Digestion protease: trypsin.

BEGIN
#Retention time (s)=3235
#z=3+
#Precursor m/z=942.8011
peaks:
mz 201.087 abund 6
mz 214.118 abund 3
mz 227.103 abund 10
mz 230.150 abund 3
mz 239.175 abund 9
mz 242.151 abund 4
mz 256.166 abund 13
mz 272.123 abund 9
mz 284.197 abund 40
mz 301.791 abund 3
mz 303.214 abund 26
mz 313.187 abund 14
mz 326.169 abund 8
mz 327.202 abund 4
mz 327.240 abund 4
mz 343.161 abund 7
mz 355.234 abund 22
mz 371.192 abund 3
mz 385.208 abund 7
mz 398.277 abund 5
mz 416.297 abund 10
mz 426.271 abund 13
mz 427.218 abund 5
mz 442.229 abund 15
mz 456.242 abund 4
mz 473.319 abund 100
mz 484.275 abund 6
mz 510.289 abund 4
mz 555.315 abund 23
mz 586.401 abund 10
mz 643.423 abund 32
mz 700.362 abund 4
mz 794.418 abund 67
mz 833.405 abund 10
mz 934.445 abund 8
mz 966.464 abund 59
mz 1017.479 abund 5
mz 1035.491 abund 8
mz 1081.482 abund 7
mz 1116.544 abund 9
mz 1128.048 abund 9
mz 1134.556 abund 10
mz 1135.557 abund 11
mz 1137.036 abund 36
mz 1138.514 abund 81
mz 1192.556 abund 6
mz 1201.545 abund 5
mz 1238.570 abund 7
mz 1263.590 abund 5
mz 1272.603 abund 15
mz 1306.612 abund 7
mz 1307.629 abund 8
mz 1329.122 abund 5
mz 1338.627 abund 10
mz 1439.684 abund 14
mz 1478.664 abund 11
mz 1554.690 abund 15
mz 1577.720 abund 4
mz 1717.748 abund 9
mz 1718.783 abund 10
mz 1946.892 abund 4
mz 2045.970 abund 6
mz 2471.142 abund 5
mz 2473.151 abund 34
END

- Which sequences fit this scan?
  AVIAAEPEVTKYDTTVGDGDC[Trioxidation]GIGLKR, probability 90%

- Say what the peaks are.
  201.087 is internal AE, 227.103 is internal EP, 230.150 is internal TK, 256.166 is internal IAA, 272.123 is internal AAE, 284.197 is b3, 303.214 is y2, 326.169 is internal PEV, 327.240 is a4, 355.234 is b4, 385.208 is internal IAAE, 398.277 is a5, 416.297 is y3, 426.271 is b5, 427.218 is internal PEVT, 473.319 is y4, 555.315 is b6, 586.401 is y5, 643.423 is y6, 794.418 is y7, 966.464 is y9, 1081.482 is y10, 1138.514 is y11, 1192.556 is y22-NH3^2, 1263.590 is y24-NH3^2, 1338.627 is y13, 1439.684 is y14, 1554.690 is y15, 1717.748 is y16, 1946.892 is y18, 2045.970 is y19

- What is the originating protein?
  Dihydroxyacetone kinase (SMACR_02626, A0A8S9A4M4), residues 426 to 452.